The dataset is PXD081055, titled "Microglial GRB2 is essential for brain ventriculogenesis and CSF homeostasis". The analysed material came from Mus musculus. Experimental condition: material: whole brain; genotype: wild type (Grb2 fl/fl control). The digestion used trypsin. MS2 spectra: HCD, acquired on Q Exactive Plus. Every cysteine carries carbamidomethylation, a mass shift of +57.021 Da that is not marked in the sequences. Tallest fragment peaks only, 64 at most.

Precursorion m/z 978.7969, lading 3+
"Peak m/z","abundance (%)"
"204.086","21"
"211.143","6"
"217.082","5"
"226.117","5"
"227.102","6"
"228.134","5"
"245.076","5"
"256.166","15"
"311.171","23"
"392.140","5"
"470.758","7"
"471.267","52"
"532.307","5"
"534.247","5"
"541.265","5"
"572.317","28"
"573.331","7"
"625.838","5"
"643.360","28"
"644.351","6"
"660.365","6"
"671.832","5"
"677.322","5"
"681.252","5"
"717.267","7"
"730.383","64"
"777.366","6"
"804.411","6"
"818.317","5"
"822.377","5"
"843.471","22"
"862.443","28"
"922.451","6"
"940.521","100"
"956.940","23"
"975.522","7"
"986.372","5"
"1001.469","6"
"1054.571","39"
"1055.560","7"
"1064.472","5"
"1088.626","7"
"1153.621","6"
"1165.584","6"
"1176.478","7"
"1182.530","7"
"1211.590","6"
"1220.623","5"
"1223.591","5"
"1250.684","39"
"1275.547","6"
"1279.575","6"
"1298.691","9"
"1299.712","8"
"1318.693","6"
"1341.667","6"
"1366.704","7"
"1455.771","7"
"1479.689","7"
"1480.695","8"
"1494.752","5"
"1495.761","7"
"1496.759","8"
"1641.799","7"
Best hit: SESDSAGTTWTAVFDEPVNPLSATPGAAR
Probability: 90%
Other contenders: none found
Mods: none | Theoretical neutral mass: 2933.3679 Da | Error: +0.3 ppm | Matched intensity: 66% | Bond coverage: 12 of 28 | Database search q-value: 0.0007 | Protein match: Serine/threonine-protein phosphatase 6 regulatory subunit 2 (Ppp6r2, Q8R3Q2) | Location: 679-707 | Protein's organism: Mus musculus | Order not shown by the fragments: S1-E2, S3-V13, D15-E16, P25-R29
Assigned peaks:
211.143 int. PL
217.082 b2
226.117 int. PGA
227.102 int. EP
245.076 int. DE
311.171 int. PVN
470.758 y10++
471.267 y5
572.317 y6
625.838 y13++
643.360 y7
717.267 b8-H2O
730.383 y8
818.317 b9-H2O
843.471 y9
862.443 y17-NH3++
940.521 y10
1054.571 y11
1153.621 y12
1176.478 b12-H2O
1250.684 y13
1275.547 b13-H2O
1494.752 y15
1495.761 y15 M+1
1496.759 y15 M+2
1641.799 y16